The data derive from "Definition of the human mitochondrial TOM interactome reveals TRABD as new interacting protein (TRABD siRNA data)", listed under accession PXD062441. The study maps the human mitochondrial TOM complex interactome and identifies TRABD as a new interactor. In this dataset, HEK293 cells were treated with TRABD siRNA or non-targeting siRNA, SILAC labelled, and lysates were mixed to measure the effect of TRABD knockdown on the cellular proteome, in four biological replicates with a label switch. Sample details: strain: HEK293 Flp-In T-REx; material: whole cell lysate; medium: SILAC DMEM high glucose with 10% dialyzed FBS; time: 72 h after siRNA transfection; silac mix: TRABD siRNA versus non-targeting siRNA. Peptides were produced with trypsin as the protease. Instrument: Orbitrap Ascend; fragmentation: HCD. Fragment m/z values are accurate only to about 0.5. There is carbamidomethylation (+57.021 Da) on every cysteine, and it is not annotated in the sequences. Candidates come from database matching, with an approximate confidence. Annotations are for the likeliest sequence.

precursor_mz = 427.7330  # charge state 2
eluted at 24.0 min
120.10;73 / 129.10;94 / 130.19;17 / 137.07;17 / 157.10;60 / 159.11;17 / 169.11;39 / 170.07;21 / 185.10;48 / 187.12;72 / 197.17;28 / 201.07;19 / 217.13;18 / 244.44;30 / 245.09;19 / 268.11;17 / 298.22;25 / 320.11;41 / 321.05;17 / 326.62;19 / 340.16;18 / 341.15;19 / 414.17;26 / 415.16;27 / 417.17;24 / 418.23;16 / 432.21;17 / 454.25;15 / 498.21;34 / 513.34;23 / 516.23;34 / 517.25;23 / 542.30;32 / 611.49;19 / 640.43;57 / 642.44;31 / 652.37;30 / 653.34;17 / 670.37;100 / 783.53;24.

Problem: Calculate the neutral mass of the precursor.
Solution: 853.451 Da; that is (m/z − 1.00728) times 2.

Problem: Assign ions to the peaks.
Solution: 298.22 is y_2, 542.30 is y_4, 670.37 is y_5, 783.53 is y_6, 652.37 is b_6-H2O, 157.10 is a_2, 185.10 is y_1 or b_2

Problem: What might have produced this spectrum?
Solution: AIQDEIR[+10.0083]
Estimated probability: 0.98
Not ruled out: none close

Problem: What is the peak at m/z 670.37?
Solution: Identity of m/z 670.37: y_5 - the last 5 residues (QDEIR), charge 1+.

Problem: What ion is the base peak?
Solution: m/z 670.37, ion y_5, the last 5 residues (QDEIR), charge 1+.